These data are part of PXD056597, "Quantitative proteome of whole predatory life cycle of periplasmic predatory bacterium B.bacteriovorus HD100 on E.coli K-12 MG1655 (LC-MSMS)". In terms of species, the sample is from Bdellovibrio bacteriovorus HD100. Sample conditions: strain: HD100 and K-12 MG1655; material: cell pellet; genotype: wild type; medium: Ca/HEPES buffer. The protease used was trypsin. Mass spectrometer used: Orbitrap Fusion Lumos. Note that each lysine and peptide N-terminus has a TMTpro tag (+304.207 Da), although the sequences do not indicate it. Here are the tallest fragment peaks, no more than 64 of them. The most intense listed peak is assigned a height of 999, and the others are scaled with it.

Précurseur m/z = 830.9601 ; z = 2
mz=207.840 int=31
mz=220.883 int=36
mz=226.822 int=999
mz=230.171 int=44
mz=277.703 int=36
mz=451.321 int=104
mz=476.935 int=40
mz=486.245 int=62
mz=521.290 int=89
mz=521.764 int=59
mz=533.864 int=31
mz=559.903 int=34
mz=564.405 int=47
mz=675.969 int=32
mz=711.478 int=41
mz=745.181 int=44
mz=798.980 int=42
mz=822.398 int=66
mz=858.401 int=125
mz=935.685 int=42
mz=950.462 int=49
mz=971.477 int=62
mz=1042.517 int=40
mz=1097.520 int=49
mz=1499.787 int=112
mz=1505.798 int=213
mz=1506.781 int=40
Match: TDWDGAFLK [very high]
Modifications: only the fixed ones | Elemental formula: C65[13C]14H119N13[15N]4O21 | Error: -3.7 ppm | Matched intensity: 17% | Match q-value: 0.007 | Source protein: J domain-containing protein (Bd3790, Q6MGX9) | Protein positions: 127-135 | Order not fixed by the main ion series: T1-D2, W3-D4, G5-A6
Fragment annotation:
| m/z | ion |
|---|---|
| 451.32 | y1 |
| 564.41 | y2 |
| 711.48 | y3 |
| 521.29 | b2 |
| 822.40 | b4 |
| 950.46 | b6 |
| 1097.52 | b7 |